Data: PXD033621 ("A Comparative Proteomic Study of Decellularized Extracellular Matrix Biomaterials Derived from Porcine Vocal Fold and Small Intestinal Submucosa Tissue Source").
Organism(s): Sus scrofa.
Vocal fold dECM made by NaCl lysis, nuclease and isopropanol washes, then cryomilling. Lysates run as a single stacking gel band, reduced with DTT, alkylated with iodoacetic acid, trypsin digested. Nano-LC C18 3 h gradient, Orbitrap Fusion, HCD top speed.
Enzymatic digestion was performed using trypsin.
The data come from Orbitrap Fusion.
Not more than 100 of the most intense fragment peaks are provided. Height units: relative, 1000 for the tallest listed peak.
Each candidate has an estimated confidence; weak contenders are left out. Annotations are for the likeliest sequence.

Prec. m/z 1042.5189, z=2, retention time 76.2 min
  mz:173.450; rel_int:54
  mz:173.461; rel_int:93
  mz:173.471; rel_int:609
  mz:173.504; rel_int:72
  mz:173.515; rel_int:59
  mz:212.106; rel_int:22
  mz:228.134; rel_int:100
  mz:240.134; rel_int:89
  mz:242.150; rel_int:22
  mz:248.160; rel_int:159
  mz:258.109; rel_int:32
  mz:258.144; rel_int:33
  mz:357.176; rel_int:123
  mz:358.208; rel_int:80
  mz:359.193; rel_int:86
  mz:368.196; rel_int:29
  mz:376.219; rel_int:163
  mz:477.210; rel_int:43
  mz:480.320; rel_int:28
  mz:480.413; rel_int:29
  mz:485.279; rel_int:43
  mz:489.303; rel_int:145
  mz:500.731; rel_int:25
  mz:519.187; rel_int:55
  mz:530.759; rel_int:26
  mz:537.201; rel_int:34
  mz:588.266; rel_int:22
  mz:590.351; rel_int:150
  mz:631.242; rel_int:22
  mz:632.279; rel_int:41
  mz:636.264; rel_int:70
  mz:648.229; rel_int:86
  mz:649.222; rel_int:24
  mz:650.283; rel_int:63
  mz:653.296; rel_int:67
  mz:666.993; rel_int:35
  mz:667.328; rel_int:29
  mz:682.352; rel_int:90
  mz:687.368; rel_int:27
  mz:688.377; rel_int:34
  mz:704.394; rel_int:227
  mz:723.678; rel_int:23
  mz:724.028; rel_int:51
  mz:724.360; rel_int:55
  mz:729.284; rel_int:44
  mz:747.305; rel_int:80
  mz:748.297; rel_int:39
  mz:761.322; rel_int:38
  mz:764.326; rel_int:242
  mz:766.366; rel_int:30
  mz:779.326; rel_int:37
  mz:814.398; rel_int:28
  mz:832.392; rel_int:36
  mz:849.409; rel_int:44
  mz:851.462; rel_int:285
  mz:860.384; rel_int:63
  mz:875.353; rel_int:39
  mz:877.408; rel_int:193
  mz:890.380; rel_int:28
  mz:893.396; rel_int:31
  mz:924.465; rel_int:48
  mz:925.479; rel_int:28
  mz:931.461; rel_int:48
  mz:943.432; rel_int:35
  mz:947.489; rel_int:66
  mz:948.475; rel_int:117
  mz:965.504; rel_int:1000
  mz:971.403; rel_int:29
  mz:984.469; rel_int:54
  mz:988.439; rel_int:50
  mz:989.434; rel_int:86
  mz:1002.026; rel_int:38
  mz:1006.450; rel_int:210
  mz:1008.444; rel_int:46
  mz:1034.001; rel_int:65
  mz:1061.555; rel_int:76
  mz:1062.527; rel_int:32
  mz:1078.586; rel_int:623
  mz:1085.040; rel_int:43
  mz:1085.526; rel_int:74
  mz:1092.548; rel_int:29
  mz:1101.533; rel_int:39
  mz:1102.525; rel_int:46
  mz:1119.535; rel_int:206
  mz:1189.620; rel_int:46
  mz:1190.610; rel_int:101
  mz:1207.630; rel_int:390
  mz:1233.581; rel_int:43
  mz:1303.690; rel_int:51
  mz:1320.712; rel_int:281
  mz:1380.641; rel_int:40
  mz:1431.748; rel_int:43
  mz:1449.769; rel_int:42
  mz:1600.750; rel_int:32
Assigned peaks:
ion	m/z
y2 +TK	248.160
y3 +Q	376.219
y4 +L	489.303
y5 +T	590.351
y6 +N	704.394
y7 +F	851.462
y8 +N	965.504
y9 +I	1078.586
y10 +E	1207.630
y11 +L	1320.712
b2 +VQ	228.134
b3 +E	357.176
b5 +KC(+47.98)	636.264
b6 +Q	764.326
b7 +L	877.408
b8 +E	1006.450
b9 +I	1119.535
b10 +N	1233.581
b11 +F	1380.641
y3-H2O	358.208
y3-NH3	359.193
y6-NH3	687.368
y8-H2O	947.489
y8-NH3	948.475
y9-NH3	1061.555
y10-H2O	1189.620
y10-NH3	1190.610
y11-NH3	1303.690
y12-NH3	1431.748
y16-NH3^2	984.469
b6-NH3	747.305
b7-NH3	860.384
b8-H2O	988.439
b9-H2O	1101.533
a7	849.409
prec-NH3^2	1034.001
int. EK-H2O	240.134
int. QL	242.150
int. QE	258.109
int. EK	258.144
int. NFNT	477.210
int. QEKC(+47.98)	537.201
Suggested sequence: VQEKC(+47.98)QLEINFNTLQTK, probability 90%
PTMs: trioxidation on C5 | Molecular formula: C88H146N24O32S | Monoisotopic mass: 2083.0256 Da | Error: -1.1 ppm | Observed mass: 2083.023 Da